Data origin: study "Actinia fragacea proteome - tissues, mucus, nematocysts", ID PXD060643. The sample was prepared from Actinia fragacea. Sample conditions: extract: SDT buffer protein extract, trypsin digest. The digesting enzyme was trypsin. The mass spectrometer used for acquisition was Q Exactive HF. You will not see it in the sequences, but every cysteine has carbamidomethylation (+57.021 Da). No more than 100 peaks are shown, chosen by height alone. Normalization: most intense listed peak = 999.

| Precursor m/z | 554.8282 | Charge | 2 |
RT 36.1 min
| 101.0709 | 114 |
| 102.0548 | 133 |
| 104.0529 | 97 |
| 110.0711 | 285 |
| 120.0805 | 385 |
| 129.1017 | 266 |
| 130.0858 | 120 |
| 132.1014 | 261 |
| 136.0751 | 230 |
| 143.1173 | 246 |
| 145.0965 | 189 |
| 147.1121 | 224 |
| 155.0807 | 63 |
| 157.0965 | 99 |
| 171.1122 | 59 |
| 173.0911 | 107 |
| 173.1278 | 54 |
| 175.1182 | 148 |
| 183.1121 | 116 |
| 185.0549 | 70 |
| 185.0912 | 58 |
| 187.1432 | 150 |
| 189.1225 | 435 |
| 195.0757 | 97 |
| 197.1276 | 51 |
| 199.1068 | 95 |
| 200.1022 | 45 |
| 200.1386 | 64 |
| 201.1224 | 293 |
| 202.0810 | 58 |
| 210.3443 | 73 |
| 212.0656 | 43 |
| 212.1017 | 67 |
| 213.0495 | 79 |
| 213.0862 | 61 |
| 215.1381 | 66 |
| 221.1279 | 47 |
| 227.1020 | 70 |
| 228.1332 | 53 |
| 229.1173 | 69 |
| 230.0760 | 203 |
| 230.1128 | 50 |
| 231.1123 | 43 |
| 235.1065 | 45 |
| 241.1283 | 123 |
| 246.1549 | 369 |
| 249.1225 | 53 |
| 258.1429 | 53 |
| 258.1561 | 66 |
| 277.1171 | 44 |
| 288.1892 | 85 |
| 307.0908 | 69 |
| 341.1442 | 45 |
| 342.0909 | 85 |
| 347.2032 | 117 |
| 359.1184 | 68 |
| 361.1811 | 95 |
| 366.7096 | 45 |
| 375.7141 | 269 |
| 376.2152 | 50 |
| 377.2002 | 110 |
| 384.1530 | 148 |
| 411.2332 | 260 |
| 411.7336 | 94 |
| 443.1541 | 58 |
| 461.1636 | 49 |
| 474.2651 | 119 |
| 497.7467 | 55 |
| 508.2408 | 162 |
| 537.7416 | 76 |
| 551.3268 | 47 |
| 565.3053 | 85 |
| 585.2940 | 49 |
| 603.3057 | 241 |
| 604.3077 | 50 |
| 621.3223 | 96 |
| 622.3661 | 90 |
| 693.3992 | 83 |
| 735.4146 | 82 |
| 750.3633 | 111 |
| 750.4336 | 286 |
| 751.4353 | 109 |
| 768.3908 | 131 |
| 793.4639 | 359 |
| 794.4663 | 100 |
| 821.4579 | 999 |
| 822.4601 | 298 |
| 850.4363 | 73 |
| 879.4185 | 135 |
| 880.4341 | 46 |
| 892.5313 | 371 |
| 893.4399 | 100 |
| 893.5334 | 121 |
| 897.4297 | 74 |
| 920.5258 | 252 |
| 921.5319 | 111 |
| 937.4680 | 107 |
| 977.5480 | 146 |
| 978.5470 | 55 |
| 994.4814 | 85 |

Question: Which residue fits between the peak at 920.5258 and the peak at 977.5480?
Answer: A difference of 57.0222 is observed; it matches glycine (G), residue mass 57.0215.

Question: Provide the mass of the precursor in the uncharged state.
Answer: 1107.642 Da, calculated as (m/z − 1.00728) × 2.

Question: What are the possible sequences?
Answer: TRPPVAAGAVGL (confident, 99%)

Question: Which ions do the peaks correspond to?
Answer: 132.1014 = y1 | 171.1122 = y2-H2O | 189.1225 = y2 | 200.1022 = internal AAG | 228.1332 = internal GAV | 241.1283 = b2-NH3 | 258.1561 = b2 | 288.1892 = y3 | 347.2032 = b7++ | 366.7096 = b8-H2O++ | 375.7141 = b8++ | 376.2152 = b8++ isotope | 411.2332 = b9++ | 411.7336 = b9++ isotope | 551.3268 = b5 | 622.3661 = b6 | 693.3992 = b7 | 793.4639 = a9 | 794.4663 = a9 isotope | 821.4579 = b9 | 822.4601 = b9 isotope | 892.5313 = a10 | 893.5334 = a10 isotope | 920.5258 = b10 | 921.5319 = b10 isotope | 977.5480 = b11 | 978.5470 = b11 isotope

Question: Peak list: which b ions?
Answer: b2, b5, b6, b7, b8, b9, b10 and b11.

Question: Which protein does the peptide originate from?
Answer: Medium-chain specific acyl-CoA dehydrogenase, mitochondrial (LOC116293802, A0A6P8HX40, Actinia tenebrosa), residues 289 to 300.

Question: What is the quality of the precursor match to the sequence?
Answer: A theoretical m/z of 554.8273 puts the error at +1.6 ppm.